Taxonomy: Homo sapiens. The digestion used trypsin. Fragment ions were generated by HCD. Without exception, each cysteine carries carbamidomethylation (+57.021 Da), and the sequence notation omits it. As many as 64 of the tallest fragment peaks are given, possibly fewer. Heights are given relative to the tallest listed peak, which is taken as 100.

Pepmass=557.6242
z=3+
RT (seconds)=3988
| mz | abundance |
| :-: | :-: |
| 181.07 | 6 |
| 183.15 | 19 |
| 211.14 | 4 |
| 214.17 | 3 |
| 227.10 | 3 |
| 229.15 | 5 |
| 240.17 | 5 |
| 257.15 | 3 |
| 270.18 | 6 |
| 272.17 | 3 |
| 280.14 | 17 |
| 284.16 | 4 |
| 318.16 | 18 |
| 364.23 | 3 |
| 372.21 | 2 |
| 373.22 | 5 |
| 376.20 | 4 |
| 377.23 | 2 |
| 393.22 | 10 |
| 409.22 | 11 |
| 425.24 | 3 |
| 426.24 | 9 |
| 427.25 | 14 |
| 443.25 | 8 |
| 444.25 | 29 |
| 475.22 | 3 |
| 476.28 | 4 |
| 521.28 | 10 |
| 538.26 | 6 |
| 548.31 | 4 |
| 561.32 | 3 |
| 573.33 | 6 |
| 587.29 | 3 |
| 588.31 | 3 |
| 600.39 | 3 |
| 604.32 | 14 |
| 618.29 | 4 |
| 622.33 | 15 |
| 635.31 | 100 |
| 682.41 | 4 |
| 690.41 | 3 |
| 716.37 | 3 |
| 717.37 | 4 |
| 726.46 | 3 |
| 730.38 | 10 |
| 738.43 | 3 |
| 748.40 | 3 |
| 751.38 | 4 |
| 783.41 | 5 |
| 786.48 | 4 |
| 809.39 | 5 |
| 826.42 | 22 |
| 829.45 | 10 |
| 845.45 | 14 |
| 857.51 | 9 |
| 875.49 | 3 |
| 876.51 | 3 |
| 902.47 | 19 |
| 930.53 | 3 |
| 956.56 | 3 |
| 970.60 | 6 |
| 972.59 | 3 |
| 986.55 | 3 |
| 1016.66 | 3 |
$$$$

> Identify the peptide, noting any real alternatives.
- [Carbamyl]-HVLQTFGPIPEFSR [99%]

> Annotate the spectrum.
[(181.07, "b1"), (227.10, "internal PE"), (280.14, "b2"), (318.16, "y5^2"), (376.20, "b6-H2O^2"), (393.22, "b3"), (409.22, "y3"), (521.28, "b4"), (538.26, "y4"), (604.32, "b5-H2O"), (618.29, "y5-NH3"), (622.33, "b5"), (635.31, "y5"), (730.38, "y6-H2O"), (748.40, "y6"), (751.38, "b6-H2O"), (809.39, "b7-NH3"), (826.42, "b7"), (845.45, "y7"), (902.47, "y8")]

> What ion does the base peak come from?
The ion y5 gives the peak at m/z 635.31; it corresponds to the last 5 residues (PEFSR), charge 1+.

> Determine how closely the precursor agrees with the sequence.
Theory gives m/z 557.6265; the error is then -4.1 ppm.

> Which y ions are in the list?
y3, y4, y5, y6, y7 and y8.

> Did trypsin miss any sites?
Count: 0.